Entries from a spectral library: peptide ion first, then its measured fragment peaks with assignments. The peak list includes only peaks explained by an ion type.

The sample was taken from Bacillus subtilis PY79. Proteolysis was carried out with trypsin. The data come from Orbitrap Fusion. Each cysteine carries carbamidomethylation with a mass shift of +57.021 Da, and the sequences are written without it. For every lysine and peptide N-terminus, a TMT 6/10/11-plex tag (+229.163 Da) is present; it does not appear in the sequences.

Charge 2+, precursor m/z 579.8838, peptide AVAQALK
moz = 1158.762 | abundance = 999 | annotation = prec
moz = 230.171 | abundance = 304 | annotation = cleaved tag
moz = 301.208 | abundance = 235 | annotation = b1
moz = 376.276 | abundance = 234 | annotation = y1
moz = 599.372 | abundance = 197 | annotation = b4
moz = 759.494 | abundance = 187 | annotation = y5
moz = 400.276 | abundance = 163 | annotation = b2
moz = 670.410 | abundance = 161 | annotation = b5
moz = 471.314 | abundance = 139 | annotation = b3
moz = 560.398 | abundance = 134 | annotation = y3
moz = 858.562 | abundance = 122 | annotation = y6
moz = 489.361 | abundance = 112 | annotation = y2
moz = 688.456 | abundance = 105 | annotation = y4
moz = 273.213 | abundance = 99 | annotation = a1
moz = 783.493 | abundance = 97 | annotation = b6
moz = 372.281 | abundance = 66 | annotation = a2
moz = 571.376 | abundance = 62 | annotation = prec-NH3^2
moz = 671.423 | abundance = 38 | annotation = y4-NH3
moz = 642.414 | abundance = 24 | annotation = a5
moz = 271.141 | abundance = 16 | annotation = internal-AQA
Match probability: 99%

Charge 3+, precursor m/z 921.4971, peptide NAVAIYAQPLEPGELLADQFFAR
moz = 698.441 | abundance = 999 | annotation = b5
moz = 585.357 | abundance = 901 | annotation = b4
moz = 1363.701 | abundance = 584 | annotation = y12
moz = 861.505 | abundance = 483 | annotation = b6
moz = 668.353 | abundance = 341 | annotation = y5
moz = 514.320 | abundance = 338 | annotation = b3
moz = 136.076 | abundance = 299 | annotation = imm Y
moz = 1060.600 | abundance = 264 | annotation = b8
moz = 932.541 | abundance = 256 | annotation = b7
moz = 183.150 | abundance = 220 | annotation = internal-PL-CO
moz = 230.171 | abundance = 202 | annotation = cleaved tag
moz = 854.417 | abundance = 191 | annotation = y7
moz = 967.501 | abundance = 185 | annotation = y8
moz = 211.145 | abundance = 175 | annotation = internal-PL
moz = 415.251 | abundance = 172 | annotation = b2
moz = 284.125 | abundance = 160 | annotation = internal-EPG
moz = 1080.584 | abundance = 152 | annotation = y9
moz = 340.188 | abundance = 108 | annotation = internal-PLE
moz = 397.209 | abundance = 98 | annotation = internal-LEPG
moz = 1266.648 | abundance = 87 | annotation = y11
moz = 783.380 | abundance = 79 | annotation = y6
moz = 120.081 | abundance = 77 | annotation = imm F
moz = 175.119 | abundance = 74 | annotation = y1
moz = 670.446 | abundance = 68 | annotation = a5
moz = 344.214 | abundance = 63 | annotation = b1
moz = 1702.880 | abundance = 54 | annotation = y15
moz = 155.082 | abundance = 51 | annotation = internal-PG
moz = 651.329 | abundance = 51 | annotation = y5-NH3
moz = 235.108 | abundance = 49 | annotation = internal-YA
moz = 187.072 | abundance = 46 | annotation = internal-GE
moz = 243.134 | abundance = 46 | annotation = internal-LE
moz = 207.113 | abundance = 46 | annotation = internal-YA-CO
moz = 1209.627 | abundance = 44 | annotation = y10
moz = 833.510 | abundance = 39 | annotation = a6
moz = 540.294 | abundance = 39 | annotation = y4
Match probability: 99%

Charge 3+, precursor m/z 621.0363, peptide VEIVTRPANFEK
moz = 1861.099 | abundance = 999 | annotation = prec
moz = 230.171 | abundance = 311 | annotation = cleaved tag
moz = 934.521 | abundance = 233 | annotation = y6
moz = 376.277 | abundance = 198 | annotation = y1
moz = 571.367 | abundance = 172 | annotation = b3
moz = 458.283 | abundance = 150 | annotation = b2
moz = 670.436 | abundance = 136 | annotation = b4
moz = 910.558 | abundance = 80 | annotation = b6-NH3
moz = 1485.817 | abundance = 67 | annotation = b11
moz = 652.389 | abundance = 66 | annotation = y3
moz = 505.320 | abundance = 65 | annotation = y2
moz = 301.244 | abundance = 61 | annotation = a1
moz = 771.487 | abundance = 60 | annotation = b5
moz = 329.239 | abundance = 59 | annotation = b1
moz = 927.584 | abundance = 54 | annotation = b6
moz = 837.470 | abundance = 47 | annotation = y5
moz = 1290.740 | abundance = 44 | annotation = y9
moz = 1073.597 | abundance = 39 | annotation = y7-NH3
Match probability: 99%